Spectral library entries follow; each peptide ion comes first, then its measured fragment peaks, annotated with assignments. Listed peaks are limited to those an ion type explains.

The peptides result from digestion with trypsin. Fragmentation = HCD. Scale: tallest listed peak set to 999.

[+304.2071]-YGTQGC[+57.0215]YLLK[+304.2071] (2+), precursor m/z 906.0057
136.076:44 imm. Y,305.215:289 whole tag,381.123:28 internal GC[+57.0215]Y,440.283:134 a1,451.320:999 y1,468.279:292 b1,525.300:96 b2,564.405:464 y2,598.352:44 a3,626.348:120 b3,
677.489:264 y3,726.411:39 a4,754.406:150 b4,811.428:76 b5,840.555:73 y4,943.465:69 a6,971.459:159 b6,1000.587:43 y5,1057.606:129 y6,1106.528:84 a7,
1134.523:198 b7,1185.671:34 y7,1219.608:48 a8,1247.607:222 b8,1343.735:80 y9,1360.690:137 b9
Probability: 0.99

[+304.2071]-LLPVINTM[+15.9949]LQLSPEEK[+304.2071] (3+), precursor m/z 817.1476
101.071:44 imm. Q,197.129:45 internal PV,198.088:130 internal NT-H2O,199.108:56 internal PE-CO,214.155:36 internal LQ-CO,216.098:53 internal NT,227.103:61 internal PE,228.135:90 internal IN,231.080:75 internal TM[+15.9949]-H2O,233.132:69 internal M[+15.9949]L-CO,
242.150:119 internal LQ,249.090:103 internal TM[+15.9949],261.127:52 internal M[+15.9949]L,305.214:117 whole tag,311.172:127 internal INT-H2O,329.182:61 internal INT,345.123:55 internal NTM[+15.9949]-H2O,362.175:37 internal TM[+15.9949]L,363.133:76 internal NTM[+15.9949],389.186:60 internal M[+15.9949]LQ,
390.303:45 a1,403.733:167 y4^2,418.299:332 b1,424.256:43 internal PVIN,447.249:42 y5^2,451.320:381 y1,476.217:51 internal INTM[+15.9949],531.383:861 b2,562.352:41 y2-H2O,580.363:273 y2,
628.435:38 b3,699.509:113 a4,709.406:144 y3,727.504:808 b4,806.458:999 y4,812.596:39 a5,840.588:568 b5,893.490:480 y5,954.631:267 b6,1006.575:162 y6,
1055.678:91 b7,1202.718:55 b8
Probability: 0.99

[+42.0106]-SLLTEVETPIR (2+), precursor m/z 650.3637
102.055:39 a1,158.093:35 y1-NH3,175.119:325 y1,183.149:76 internal PI-CO,201.124:34 internal EV-CO,203.103:63 internal TE-CO,211.144:75 internal PI,213.087:40 internal TE-H2O,215.139:885 a2,225.124:744 b2-H2O,
229.119:39 internal EV,231.098:156 internal TE,243.134:423 b2,271.177:31 y2-NH3,312.156:31 internal TEV-H2O,326.171:60 internal LTE-H2O,330.166:53 internal TEV,338.208:109 b3-H2O,344.182:34 internal LTE,368.230:333 y3-NH3,
385.256:230 y3,439.255:66 b4-H2O,469.277:73 y4-NH3,486.304:518 y4,597.336:59 y5-H2O,615.347:387 y5,714.415:622 y6,825.448:97 y7-H2O,843.458:492 y7,926.496:58 y8-H2O,
944.506:999 y8,1039.580:65 y9-H2O,1057.590:325 y9
Probability: 0.99